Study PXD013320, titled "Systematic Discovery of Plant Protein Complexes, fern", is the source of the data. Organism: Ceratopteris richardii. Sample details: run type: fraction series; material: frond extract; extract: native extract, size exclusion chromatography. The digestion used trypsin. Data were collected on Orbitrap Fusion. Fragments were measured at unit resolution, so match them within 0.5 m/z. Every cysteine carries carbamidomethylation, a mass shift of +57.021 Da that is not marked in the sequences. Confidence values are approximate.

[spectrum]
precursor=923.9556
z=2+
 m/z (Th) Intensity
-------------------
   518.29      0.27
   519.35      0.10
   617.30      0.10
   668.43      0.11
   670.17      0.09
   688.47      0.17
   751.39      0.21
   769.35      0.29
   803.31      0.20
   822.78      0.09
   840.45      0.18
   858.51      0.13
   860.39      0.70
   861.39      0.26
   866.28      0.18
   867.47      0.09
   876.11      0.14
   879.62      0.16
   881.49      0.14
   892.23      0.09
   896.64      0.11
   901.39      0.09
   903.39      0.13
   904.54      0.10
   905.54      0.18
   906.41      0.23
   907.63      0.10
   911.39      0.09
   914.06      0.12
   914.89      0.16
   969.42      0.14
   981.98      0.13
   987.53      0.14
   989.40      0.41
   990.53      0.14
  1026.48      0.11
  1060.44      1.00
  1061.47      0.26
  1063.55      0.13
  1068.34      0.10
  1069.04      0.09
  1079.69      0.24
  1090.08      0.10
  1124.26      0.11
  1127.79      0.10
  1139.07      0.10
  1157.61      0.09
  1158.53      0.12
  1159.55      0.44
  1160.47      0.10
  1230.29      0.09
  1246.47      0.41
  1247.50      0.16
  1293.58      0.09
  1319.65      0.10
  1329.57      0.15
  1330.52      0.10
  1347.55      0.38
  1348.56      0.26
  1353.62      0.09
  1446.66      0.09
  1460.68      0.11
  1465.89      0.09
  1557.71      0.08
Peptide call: TGEVITSVAEGDAVDIDR 99%
Calculated monoisotopic mass: 1845.8956 Da | Precursor error: +0.6 ppm | Explained intensity: 62% | Source protein: Aldehyde dehydrogenase domain-containing protein (KP509_24G037400, A0A8T2RTV5) | Taxon: Ceratopteris richardii | Order not shown by the fragments: T1-V4, D12-A13, D15-I16, D17-R18
Labelled peaks: {"518.29": "y4", "617.30": "y5", "803.31": "y7", "860.39": "y8", "989.40": "y9", "1060.44": "y10", "1159.55": "y11", "1246.47": "y12", "1347.55": "y13", "1460.68": "y14", "858.51": "b9", "987.53": "b10", "1329.57": "b14", "1557.71": "b16", "769.35": "b8-H2O", "840.45": "b9-H2O", "969.42": "b10-H2O", "1026.48": "b11-H2O", "688.47": "y6 or b7", "914.89": "p-H2O++", "519.35": "y4 M+1", "861.39": "y8 M+1", "990.53": "y9 M+1", "1061.47": "y10 M+1", "1160.47": "y11 M+1", "1247.50": "y12 M+1", "1330.52": "b14 M+1", "1348.56": "y13 M+1"}